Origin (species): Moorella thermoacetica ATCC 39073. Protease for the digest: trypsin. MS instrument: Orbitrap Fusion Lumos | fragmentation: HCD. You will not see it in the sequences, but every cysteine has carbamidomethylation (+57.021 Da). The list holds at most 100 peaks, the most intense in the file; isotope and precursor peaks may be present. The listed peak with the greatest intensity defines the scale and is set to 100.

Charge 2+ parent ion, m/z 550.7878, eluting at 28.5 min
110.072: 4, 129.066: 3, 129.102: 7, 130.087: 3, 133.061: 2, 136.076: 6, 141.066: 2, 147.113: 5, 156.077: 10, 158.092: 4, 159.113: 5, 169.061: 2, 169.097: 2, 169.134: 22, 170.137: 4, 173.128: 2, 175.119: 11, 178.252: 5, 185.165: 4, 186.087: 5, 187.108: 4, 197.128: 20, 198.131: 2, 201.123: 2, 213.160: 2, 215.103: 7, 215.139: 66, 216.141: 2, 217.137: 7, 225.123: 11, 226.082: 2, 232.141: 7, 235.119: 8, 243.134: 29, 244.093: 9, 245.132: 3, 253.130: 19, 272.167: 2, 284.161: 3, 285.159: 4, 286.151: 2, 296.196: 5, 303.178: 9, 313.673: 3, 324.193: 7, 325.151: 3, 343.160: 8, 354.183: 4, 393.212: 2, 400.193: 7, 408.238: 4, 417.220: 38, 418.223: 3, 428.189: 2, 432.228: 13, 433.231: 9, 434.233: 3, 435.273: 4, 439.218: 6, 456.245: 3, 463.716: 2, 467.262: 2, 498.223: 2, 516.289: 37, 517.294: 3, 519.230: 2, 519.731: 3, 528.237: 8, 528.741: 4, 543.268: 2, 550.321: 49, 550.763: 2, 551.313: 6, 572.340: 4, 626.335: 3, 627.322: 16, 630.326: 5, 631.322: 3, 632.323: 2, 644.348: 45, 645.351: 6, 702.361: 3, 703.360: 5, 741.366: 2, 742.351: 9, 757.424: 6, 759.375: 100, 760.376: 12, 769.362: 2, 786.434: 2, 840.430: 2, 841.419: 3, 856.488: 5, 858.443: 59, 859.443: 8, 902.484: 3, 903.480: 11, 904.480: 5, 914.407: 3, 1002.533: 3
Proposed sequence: ELVDQVNAGR (0.99)
Residues whose order the peaks leave open: E1-L2
Interpreted peaks: 175.119 is y1, 232.141 is y2, 303.178 is y3, 417.220 is y4, 516.289 is y5, 644.348 is y6, 759.375 is y7, 858.443 is y8, 243.134 is b2, 158.092 is y1-NH3, 286.151 is y3-NH3, 400.193 is y4-NH3, 627.322 is y6-NH3, 741.366 is y7-H2O, 742.351 is y7-NH3, 840.430 is y8-H2O, 841.419 is y8-NH3, 225.123 is b2-H2O, 324.193 is b3-H2O, 439.218 is b4-H2O, 215.139 is a2, 129.066 is AG internal, 185.165 is LV-CO internal, 186.087 is NA internal, 187.108 is VD-CO internal, 213.160 is LV internal, 215.103 is VD internal, 244.093 is DQ internal, 343.160 is VDQ internal, 456.245 is LVDQ internal, 216.141 is a2 isotope, 418.223 is y4 isotope, 517.294 is y5 isotope, 645.351 is y6 isotope, 760.376 is y7 isotope, 859.443 is y8 isotope